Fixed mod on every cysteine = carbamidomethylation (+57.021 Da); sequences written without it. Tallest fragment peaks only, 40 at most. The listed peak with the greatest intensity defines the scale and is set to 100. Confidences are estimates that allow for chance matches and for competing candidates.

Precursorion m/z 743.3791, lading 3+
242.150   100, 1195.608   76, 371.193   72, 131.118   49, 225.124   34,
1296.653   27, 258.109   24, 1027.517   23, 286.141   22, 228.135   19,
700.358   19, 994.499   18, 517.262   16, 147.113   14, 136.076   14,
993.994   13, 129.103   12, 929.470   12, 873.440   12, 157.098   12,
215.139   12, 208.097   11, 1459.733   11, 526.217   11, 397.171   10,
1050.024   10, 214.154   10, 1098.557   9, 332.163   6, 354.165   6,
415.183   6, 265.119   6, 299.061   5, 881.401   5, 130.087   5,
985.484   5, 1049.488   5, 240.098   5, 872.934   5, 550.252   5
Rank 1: IQELGDLYTPAPGRAESGPEK
P(correct): 99%
Mods: none; Share of listed intensity explained: 74%; Backbone bonds with an ion: 10 of 20; Source protein: PIH1 domain-containing protein 1 (PIH1D1, Q9NWS0); Protein's organism: Homo sapiens; Precursor neutral mass: 2227.115 Da; Residues whose order the peaks leave open: I1-Q2, G5-Y8, P12-G13, R14-E16, S17-E20
Peak labels: y1 (147.113), y5 (517.262), y8 (873.440), y10 (1027.517), y11 (1098.557), y12 (1195.608), y13 (1296.653), y17^2 (872.934), y18^2 (929.470), y19^2 (993.994), b2 (242.150), b3 (371.193), y1-18 (129.103), y1-17 (130.087), y19-17^2 (985.484), b2-17 (225.124), b3-17 (354.165), a2 (214.154), int. QE-18 (240.098), int. QE (258.109), int. YT (265.119), int. LGD (286.141), int. ELGD (415.183), imm Y (136.076), y19^2 iso1 (994.499)

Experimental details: The sample comes from Homo sapiens. Recorded for this sample: strain: HEK293T; material: cells; method: Q Exactive, data-dependent MS/MS. Proteins were subjected to digestion with trypsin. Acquired with HCD fragmentation.